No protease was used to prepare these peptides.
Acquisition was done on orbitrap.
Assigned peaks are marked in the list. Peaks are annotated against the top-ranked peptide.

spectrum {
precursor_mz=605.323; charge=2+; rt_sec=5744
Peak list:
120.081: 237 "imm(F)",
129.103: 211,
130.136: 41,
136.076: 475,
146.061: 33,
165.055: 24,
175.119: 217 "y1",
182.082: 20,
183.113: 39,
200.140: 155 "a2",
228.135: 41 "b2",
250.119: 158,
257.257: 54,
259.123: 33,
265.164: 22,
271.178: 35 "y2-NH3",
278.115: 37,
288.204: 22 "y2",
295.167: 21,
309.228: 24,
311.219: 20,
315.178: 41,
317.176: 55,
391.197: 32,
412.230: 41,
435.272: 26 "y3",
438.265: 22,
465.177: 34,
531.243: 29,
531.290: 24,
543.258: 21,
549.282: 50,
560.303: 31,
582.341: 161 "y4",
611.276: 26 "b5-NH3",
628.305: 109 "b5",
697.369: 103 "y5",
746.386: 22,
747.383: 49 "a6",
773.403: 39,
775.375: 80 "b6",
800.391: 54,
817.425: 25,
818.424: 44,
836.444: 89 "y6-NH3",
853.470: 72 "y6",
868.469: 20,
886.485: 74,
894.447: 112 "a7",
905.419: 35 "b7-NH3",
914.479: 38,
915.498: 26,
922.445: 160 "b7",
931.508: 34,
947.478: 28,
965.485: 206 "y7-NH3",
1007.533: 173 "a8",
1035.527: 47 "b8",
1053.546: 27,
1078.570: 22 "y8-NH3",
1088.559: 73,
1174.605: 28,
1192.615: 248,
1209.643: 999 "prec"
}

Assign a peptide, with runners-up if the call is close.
{"NLERDFFLR": 0.99}

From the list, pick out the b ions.
b2, b5, b6, b7 and b8.

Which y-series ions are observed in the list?
y1, y2, y3, y4, y5 and y6.